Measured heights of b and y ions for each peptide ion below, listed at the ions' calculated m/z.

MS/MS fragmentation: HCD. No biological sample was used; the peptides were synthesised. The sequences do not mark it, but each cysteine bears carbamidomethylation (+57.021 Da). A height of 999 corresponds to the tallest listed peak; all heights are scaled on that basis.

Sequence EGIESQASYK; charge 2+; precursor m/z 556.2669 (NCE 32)
peak 147.113 160 [y1];
peak 187.071 249 [b2];
peak 298.656 4 [y5++];
peak 300.155 68 [b3];
peak 310.176 192 [y2];
peak 342.172 8 [y6++];
peak 397.208 343 [y3];
peak 406.693 6 [y7++];
peak 429.198 12 [b4];
peak 463.235 18 [y8++];
peak 468.245 320 [y4];
peak 516.230 5 [b5];
peak 596.304 188 [y5];
peak 683.336 999 [y6];
peak 812.378 883 [y7];
peak 925.463 73 [y8];
peak 982.484 85 [y9]

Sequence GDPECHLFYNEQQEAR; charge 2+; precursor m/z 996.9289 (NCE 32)
peak 175.119 94 [y1];
peak 246.156 129 [y2];
peak 270.108 40 [b3];
peak 375.199 34 [y3];
peak 399.151 33 [b4];
peak 503.257 45 [y4];
peak 559.182 59 [b5];
peak 631.316 127 [y5];
peak 696.241 134 [b6];
peak 717.842 123 [y11++];
peak 760.358 55 [y6];
peak 797.857 186 [y12++];
peak 809.325 184 [b7];
peak 862.378 54 [y13++];
peak 874.401 258 [y7];
peak 910.905 999 [y14++];
peak 956.393 96 [b8];
peak 1037.465 405 [y8];
peak 1119.456 50 [b9];
peak 1184.533 686 [y9];
peak 1297.617 429 [y10];
peak 1362.542 24 [b11];
peak 1434.676 189 [y11];
peak 1594.707 70 [y12];
peak 1723.749 29 [y13]

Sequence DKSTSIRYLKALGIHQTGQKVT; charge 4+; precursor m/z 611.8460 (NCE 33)
peak 110.071 733 [immonium H];
peak 120.066 999 [y1];
peak 219.134 419 [y2];
peak 244.129 655 [b2];
peak 331.161 276 [b3];
peak 347.229 210 [y3];
peak 394.717 119 [b7++];
peak 449.741 208 [y8++];
peak 532.790 183 [b9++];
peak 561.990 167 [b15+++];
peak 596.838 205 [b10++];
peak 604.676 178 [b16+++];
peak 632.356 245 [b11++];
peak 633.357 265 [y6];
peak 638.358 352 [b17+++];
peak 657.365 356 [b18+++];
peak 671.725 130 [y18+++];
peak 688.898 108 [b12++];
peak 700.052 599 [b19+++];
peak 705.408 137 [y19+++];
peak 717.409 141 [b13++];
peak 734.418 361 [y20+++];
peak 742.750 181 [b20+++];
peak 761.415 137 [y7];
peak 788.426 140 [b7];
peak 828.975 166 [y15++];
peak 842.481 220 [b15++];
peak 906.510 128 [b16++];
peak 1049.574 224 [b19++]

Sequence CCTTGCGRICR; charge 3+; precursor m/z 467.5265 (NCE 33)
peak 175.119 145 [y1];
peak 321.069 68 [b2];
peak 331.182 31 [y5++];
peak 335.150 19 [y2];
peak 411.197 52 [y6++];
peak 439.708 297 [y7++];
peak 448.234 19 [y3];
peak 490.232 436 [y8++];
peak 540.755 999 [y9++];
peak 620.771 478 [y10++]

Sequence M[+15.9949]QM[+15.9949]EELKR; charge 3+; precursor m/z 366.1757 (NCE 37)
peak 175.119 999 [y1];
peak 208.653 198 [y3++];
peak 303.214 346 [y2];
peak 416.298 182 [y3];
peak 545.341 158 [y4];
peak 674.383 96 [y5]

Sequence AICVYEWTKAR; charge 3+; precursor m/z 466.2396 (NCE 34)
peak 175.119 383 [y1];
peak 185.128 264 [b2];
peak 246.156 114 [y2];
peak 331.193 103 [y5++];
peak 345.159 88 [b3];
peak 374.251 142 [y3];
peak 395.714 118 [y6++];
peak 444.228 37 [b4];
peak 475.299 412 [y4];
peak 477.246 446 [y7++];
peak 606.795 343 [y9++];
peak 607.291 166 [b5];
peak 661.378 693 [y5];
peak 790.421 566 [y6];
peak 953.484 999 [y7];
peak 1052.552 94 [y8]